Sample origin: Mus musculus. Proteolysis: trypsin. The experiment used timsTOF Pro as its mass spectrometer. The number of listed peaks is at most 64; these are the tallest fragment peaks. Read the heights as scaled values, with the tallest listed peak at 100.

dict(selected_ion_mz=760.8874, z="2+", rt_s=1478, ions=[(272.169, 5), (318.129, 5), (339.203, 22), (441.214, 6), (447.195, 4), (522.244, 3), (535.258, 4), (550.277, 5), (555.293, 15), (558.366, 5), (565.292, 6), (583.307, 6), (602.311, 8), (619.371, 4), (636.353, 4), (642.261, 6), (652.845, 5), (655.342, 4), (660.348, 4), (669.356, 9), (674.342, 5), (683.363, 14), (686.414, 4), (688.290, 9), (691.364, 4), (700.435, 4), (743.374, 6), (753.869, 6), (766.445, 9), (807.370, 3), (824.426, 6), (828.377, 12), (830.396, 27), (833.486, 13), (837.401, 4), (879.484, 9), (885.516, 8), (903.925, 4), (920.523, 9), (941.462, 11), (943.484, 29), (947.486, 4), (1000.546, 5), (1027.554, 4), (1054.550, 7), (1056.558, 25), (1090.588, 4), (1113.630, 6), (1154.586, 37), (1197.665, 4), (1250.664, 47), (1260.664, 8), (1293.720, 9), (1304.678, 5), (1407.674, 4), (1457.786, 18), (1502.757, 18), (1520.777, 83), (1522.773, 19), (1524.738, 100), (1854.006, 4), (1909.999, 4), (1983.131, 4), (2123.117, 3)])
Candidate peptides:
* SETFLLM[Oxidation]QPWPR (0.99)
Molecular formula: C70H105N17O19S
Calculated monoisotopic mass: 1519.7493 Da
Protein's organism: Mus musculus
Observed mass: 1519.760 Da
Fragment ions:
mz,ion
272.169,y2
555.293,y4
683.363,y5
830.396,y6
943.484,y7
1056.558,y8
602.311,y9^2+
1304.678,y10
652.845,y10^2+
318.129,b3
691.364,b6
879.484,y7-CH4SO
447.195,b4-H2O
Further peaks fit a co-eluting peptide: NFM[Oxidation]LDANGELLIR/2 at m/z 761.39, with y6 700.435, y8 885.516, y9 1000.546, y10 1113.630, y11 1260.664